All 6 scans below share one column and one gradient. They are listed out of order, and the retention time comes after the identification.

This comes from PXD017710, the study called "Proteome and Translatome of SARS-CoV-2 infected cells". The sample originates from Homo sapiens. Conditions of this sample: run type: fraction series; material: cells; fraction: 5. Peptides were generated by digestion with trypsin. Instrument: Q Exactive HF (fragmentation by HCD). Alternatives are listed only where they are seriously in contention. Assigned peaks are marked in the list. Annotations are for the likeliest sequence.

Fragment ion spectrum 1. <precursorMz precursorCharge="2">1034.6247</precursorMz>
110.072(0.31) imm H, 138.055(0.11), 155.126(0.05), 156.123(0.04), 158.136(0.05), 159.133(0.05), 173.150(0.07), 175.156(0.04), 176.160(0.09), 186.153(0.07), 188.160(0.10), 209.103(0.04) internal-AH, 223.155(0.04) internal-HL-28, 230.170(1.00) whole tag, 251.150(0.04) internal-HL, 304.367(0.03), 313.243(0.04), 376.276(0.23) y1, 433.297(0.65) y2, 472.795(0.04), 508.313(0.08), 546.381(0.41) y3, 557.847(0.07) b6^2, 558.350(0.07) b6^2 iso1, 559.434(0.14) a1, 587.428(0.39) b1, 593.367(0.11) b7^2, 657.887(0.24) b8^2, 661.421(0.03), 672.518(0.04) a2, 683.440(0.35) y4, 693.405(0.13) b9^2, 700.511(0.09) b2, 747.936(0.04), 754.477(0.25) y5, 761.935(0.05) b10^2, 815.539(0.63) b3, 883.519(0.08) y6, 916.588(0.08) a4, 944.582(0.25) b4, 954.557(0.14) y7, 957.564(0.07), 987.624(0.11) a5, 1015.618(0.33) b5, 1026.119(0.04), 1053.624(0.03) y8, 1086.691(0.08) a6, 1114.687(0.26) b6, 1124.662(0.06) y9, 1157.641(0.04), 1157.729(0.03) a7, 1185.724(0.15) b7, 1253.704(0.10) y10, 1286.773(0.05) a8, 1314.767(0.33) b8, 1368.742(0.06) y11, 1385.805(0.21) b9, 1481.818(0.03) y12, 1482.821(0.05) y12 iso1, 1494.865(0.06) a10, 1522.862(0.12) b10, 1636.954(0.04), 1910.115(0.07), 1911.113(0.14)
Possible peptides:
- [+229.1629]-K[+229.1629]LDEAVAEAHLGK[+229.1629] [0.99]
tR = 63.0 min

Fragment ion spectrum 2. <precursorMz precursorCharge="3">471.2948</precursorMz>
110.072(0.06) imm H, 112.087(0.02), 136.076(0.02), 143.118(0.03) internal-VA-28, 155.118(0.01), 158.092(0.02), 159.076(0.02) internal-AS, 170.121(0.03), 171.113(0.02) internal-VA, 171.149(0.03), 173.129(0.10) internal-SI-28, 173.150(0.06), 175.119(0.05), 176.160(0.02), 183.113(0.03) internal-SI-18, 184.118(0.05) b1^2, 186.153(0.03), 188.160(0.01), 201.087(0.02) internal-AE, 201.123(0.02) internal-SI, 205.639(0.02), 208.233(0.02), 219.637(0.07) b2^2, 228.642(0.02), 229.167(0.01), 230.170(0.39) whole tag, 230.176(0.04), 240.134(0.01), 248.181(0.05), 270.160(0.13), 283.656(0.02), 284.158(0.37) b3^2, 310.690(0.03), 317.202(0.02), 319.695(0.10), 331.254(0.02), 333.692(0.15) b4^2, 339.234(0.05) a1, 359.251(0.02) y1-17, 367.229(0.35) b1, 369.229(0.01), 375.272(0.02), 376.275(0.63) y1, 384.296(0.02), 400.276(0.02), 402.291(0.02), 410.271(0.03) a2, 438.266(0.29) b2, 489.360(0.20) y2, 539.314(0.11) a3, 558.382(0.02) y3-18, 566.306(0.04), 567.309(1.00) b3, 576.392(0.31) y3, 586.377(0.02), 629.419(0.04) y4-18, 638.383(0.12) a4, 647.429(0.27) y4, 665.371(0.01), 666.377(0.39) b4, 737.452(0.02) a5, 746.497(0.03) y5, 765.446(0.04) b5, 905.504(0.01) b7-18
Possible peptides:
- [+229.1629]-HAEVVASIK[+229.1629] [0.99]
tR = 35.9 min

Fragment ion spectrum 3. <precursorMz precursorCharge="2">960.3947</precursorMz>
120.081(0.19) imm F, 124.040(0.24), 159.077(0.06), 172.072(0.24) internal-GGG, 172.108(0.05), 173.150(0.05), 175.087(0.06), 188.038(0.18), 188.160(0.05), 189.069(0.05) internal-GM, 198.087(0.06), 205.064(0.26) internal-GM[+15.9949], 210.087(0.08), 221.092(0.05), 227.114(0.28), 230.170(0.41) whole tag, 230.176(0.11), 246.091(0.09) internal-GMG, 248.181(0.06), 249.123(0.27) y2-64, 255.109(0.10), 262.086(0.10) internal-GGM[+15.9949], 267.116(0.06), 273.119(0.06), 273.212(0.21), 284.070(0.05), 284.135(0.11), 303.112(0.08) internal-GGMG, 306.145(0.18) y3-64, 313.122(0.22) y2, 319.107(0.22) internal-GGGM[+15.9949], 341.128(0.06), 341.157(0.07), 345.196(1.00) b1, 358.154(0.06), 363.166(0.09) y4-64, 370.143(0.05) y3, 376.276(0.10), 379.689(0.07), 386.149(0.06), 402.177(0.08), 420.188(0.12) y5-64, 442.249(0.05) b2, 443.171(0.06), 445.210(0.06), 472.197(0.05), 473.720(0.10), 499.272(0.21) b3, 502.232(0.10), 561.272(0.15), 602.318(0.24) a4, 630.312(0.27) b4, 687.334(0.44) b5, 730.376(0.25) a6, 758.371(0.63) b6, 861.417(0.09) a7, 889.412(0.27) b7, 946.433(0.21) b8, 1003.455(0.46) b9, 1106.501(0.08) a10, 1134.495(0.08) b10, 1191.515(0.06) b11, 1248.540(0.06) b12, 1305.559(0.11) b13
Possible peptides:
- [+229.1629]-DPGMGAMGGMGGGMGGGM[+15.9949]F [0.98]
tR = 99.4 min

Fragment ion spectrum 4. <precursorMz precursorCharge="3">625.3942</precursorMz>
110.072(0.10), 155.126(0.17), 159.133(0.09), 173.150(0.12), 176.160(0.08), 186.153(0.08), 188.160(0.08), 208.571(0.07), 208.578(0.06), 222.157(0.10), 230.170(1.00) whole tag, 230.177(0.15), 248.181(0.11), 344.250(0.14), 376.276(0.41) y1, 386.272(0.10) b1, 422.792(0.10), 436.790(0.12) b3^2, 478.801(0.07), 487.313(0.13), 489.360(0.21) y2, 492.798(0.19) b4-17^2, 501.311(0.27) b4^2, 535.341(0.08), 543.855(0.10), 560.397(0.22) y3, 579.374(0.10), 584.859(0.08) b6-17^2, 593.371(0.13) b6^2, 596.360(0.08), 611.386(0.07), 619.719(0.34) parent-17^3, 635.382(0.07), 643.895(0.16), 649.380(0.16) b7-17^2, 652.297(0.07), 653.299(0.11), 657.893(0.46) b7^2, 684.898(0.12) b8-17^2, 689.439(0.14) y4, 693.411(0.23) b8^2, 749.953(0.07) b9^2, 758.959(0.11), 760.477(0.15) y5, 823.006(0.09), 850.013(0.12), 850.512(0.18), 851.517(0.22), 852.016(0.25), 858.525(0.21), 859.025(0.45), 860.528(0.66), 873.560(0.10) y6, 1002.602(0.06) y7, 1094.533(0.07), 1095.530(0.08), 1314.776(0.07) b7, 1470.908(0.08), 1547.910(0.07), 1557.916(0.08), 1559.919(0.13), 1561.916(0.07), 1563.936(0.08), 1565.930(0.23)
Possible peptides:
- [+229.1629]-RK[+229.1629]EELAEALK[+229.1629] [0.99]
tR = 46.4 min

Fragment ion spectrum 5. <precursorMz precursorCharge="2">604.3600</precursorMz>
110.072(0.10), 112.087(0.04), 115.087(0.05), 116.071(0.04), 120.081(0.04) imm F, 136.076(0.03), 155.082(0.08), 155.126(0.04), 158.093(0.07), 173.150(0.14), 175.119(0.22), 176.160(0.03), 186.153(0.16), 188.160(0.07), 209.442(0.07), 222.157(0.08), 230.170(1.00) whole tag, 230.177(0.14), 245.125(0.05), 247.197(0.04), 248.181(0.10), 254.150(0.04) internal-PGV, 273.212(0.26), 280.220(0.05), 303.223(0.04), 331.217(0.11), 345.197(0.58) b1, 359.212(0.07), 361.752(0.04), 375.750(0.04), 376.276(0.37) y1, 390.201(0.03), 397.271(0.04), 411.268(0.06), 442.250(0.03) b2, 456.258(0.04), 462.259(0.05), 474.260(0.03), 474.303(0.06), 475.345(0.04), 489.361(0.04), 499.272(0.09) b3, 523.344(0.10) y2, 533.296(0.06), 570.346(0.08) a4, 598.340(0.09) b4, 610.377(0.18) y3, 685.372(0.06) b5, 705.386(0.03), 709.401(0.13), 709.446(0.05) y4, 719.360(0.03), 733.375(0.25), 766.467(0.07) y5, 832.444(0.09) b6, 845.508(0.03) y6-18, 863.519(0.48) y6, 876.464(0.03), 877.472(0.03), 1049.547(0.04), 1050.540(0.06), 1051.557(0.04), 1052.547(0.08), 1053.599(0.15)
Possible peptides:
- [+229.1629]-DPGVSFK[+229.1629] [0.99]
tR = 50.1 min

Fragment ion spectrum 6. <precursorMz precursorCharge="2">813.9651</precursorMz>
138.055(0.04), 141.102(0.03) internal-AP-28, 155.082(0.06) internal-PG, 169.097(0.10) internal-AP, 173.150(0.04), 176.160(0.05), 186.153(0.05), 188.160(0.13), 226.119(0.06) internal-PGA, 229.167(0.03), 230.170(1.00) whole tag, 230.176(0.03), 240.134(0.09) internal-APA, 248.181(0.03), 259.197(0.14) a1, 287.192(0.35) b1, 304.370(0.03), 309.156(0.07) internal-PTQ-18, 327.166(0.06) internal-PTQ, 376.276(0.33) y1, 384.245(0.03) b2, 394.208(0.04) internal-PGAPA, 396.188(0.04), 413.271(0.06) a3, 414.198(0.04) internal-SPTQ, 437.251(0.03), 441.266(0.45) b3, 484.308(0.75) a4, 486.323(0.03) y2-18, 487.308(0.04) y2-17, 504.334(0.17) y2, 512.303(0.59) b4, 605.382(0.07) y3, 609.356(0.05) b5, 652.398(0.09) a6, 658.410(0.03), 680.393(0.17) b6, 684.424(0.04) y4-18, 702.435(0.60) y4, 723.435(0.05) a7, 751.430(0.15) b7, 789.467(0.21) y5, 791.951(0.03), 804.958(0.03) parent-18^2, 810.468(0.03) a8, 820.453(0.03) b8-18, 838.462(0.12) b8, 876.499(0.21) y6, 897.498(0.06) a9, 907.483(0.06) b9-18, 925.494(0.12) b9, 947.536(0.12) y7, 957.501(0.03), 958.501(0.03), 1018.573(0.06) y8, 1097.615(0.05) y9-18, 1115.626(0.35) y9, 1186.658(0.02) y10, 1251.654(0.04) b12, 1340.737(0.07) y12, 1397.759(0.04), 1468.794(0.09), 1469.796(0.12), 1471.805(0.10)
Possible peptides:
- [+229.1629]-GPGAPAASSPTQK[+229.1629] [0.99]
tR = 25.2 min